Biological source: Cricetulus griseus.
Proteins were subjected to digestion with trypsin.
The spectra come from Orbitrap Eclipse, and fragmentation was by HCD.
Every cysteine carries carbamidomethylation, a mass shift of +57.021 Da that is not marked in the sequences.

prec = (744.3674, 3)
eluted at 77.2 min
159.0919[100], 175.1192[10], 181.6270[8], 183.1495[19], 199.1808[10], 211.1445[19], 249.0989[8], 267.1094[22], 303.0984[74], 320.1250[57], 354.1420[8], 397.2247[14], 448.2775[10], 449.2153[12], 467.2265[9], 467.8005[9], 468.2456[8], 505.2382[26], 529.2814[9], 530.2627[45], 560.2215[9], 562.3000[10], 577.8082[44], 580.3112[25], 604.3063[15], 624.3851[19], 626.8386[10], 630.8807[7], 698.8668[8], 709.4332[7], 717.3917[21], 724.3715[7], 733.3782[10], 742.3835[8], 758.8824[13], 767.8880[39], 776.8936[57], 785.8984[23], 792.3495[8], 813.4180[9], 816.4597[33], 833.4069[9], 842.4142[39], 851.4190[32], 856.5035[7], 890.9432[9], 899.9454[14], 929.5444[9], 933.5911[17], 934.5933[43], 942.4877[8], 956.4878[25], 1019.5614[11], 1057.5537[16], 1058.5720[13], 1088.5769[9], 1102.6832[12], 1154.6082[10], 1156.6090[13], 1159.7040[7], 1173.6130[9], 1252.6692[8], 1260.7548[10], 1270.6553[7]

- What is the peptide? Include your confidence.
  {"EHSLIKPYQGVGSSSMPLWD": "99%"}

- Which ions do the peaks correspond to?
  159.09 = imm W | 183.15 = internal-PL-CO | 211.14 = internal-PL | 249.10 = b2-H2O | 267.11 = b2 | 320.13 = y2 | 354.14 = b3 | 397.22 = internal-PLW | 449.22 = b4-H2O | 467.23 = b4 | 530.26 = y4 | 562.30 = b5-H2O | 580.31 = b5 | 626.84 = b11++ | 698.87 = b13++ | 733.38 = b14-H2O++ | 742.38 = b14++ | 776.89 = b15-H2O++ | 785.90 = b15++ | 842.41 = b16-H2O++ | 851.42 = b16++ | 890.94 = b17-H2O++ | 899.95 = b17++ | 956.49 = b18++ | 1252.67 = b11

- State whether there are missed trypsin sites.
  Zero.

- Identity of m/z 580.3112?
  m/z 580.3112 is assigned as b5, that is, the first 5 residues (EHSLI), charge 1+.

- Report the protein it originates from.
  Lectin, mannose-binding 2 (Lman2, G3H177), residues 57 to 76.

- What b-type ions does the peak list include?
  b2, b3, b4, b5, b11, b13, b14, b15, b16, b17 and b18.